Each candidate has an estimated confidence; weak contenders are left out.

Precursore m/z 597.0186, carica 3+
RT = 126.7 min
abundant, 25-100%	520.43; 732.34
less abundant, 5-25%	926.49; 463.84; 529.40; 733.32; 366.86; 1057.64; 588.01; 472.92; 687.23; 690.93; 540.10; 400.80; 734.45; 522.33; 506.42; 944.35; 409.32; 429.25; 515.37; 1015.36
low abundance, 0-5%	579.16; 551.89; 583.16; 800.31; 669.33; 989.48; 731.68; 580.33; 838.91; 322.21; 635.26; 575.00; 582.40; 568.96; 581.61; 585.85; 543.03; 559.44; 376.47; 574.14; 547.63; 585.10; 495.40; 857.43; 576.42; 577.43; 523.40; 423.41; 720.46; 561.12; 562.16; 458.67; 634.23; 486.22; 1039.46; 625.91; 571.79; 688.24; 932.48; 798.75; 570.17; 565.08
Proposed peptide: (tmt)-QESILGSIPLLSFR (99%)
Elemental formula: C79[13C]4H138N19[15N]O23
Monoisotopic mass: 1788.0348 Da
Error: -0.5 ppm
Explained intensity: 77%
Protein match: Pleckstrin homology domain-containing family A member 6 (Plekha6, Q7TQG1)
Protein's organism: Mus musculus
Order taken from the database: Q1-I4, G6-S7, F13-R14
Peak annotations:
- 322.21: y2
- 409.32: y3
- 522.33: y4
- 635.26: y5
- 732.34: y6
- 366.86: y6²⁺
- 989.48: y9
- 551.89: y10²⁺
- 687.23: b4
- 800.31: b5
- 944.35: b7
- 472.92: b7²⁺
- 1057.64: b8
- 529.40: b8²⁺
- 690.93: b11²⁺
- 669.33: b4-H2O
- 926.49: b7-H2O
- 463.84: b7-H2O²⁺
- 520.43: b8-H2O²⁺
- 523.40: y4 M+1
- 688.24: b4 M+1
- 733.32: y6 M+1

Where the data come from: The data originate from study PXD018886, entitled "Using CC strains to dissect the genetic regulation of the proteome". The sample under study is from Mus musculus. Experimental condition: material: liver; strain: Collaborative Cross inbred strains (mixed); mixed: 10 Collaborative Cross mice of both sexes plus pooled reference channel. Digestion enzyme: trypsin. Tandem mass spectra were obtained on Orbitrap Fusion Lumos by means of CID fragmentation. Expect fragment mass errors of up to 0.5 m/z.